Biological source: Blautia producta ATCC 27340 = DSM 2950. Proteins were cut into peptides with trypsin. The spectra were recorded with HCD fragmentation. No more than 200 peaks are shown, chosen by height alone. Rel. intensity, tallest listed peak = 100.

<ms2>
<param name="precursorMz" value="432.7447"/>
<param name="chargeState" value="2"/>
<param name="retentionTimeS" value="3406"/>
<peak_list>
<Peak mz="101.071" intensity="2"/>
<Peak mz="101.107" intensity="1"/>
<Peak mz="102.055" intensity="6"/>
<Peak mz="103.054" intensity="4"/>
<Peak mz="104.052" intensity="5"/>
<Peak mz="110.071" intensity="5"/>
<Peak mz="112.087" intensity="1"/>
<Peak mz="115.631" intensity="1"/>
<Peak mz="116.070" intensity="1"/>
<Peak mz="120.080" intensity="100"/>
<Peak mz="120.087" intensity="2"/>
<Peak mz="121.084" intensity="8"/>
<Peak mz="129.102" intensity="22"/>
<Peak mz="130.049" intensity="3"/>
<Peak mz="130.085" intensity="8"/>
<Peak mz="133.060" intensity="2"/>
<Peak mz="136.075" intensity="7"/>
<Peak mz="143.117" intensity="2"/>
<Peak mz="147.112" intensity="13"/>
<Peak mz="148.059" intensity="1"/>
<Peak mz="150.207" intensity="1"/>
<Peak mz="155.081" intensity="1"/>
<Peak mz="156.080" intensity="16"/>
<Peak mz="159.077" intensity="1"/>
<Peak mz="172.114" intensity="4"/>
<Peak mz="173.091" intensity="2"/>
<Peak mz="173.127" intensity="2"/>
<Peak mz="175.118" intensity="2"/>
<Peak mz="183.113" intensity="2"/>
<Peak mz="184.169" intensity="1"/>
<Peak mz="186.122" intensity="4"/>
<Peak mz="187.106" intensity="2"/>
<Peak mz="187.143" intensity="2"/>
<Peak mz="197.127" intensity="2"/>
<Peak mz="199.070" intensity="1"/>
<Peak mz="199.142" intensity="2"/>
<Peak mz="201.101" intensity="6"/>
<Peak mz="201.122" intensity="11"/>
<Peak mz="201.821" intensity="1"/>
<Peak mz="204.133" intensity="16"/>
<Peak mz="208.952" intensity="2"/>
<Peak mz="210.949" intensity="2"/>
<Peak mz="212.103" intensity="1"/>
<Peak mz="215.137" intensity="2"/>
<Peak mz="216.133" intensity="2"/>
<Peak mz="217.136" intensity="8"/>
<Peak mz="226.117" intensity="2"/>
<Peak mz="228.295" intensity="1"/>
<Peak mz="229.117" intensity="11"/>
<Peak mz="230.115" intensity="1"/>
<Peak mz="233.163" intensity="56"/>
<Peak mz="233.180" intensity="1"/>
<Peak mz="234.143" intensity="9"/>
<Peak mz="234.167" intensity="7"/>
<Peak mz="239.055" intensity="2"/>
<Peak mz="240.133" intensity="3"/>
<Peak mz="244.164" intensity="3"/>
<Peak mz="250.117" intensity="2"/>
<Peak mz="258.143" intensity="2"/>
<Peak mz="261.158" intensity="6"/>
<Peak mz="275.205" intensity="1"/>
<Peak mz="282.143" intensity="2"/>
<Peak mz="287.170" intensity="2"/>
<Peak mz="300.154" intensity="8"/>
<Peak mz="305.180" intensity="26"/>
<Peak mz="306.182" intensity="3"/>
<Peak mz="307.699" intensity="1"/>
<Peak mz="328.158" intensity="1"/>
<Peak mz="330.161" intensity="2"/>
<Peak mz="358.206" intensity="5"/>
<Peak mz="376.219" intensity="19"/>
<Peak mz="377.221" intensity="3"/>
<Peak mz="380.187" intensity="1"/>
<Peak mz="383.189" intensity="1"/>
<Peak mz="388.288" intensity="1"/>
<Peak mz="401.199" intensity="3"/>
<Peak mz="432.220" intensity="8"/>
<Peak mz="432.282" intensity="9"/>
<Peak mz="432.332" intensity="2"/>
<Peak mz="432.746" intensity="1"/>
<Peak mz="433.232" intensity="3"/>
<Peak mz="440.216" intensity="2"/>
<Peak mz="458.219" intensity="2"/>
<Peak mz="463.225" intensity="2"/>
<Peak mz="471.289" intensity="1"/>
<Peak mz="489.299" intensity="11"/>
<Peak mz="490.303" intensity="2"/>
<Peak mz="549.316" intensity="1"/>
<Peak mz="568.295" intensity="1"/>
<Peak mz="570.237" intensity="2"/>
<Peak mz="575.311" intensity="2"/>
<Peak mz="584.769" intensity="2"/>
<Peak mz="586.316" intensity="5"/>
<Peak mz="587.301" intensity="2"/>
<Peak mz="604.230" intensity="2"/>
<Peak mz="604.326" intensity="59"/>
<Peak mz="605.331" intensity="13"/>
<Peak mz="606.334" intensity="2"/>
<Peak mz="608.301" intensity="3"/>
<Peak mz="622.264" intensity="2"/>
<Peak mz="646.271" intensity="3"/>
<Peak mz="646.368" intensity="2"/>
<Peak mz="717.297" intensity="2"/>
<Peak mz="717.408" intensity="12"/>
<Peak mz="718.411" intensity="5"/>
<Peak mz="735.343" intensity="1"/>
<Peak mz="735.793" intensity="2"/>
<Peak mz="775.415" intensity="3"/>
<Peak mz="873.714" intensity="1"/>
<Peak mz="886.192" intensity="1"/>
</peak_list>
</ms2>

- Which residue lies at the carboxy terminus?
  Lysine (K)

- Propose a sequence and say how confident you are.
  FIDIATGK - 99%

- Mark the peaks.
    120.080 F immonium
  604.326 y6
  233.163 a2
  305.180 y3
  129.102 y1-H2O
  376.219 y4
  204.133 y2
  605.331 y6 M+1
  147.112 y1
  717.408 y7
  489.299 y5
  229.117 internal ID
  201.122 internal ID-CO
  300.154 internal DIA
  130.085 y1-NH3
  121.084 F immonium M+1
  234.167 a2 M+1
  261.158 b2
  586.316 y6-H2O
  358.206 y4-H2O
  718.411 y7 M+1
  186.122 y2-H2O
  306.182 y3 M+1
  401.199 internal DIAT
  377.221 y4 M+1
  287.170 y3-H2O
  587.301 y6-NH3
  173.091 internal AT
  490.303 y5 M+1
  606.334 y6 M+2
  187.106 y2-NH3
  471.289 y5-H2O
  432.746 precursor++
  159.077 internal TG
  101.107 K immonium
  155.081 internal AT-H2O

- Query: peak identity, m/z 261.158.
  The annotation at m/z 261.158 is b2, which stands for the first 2 residues (FI), charge 1+.

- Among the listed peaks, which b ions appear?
  b2.

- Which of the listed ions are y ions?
  y1, y2, y3, y4, y5, y6 and y7.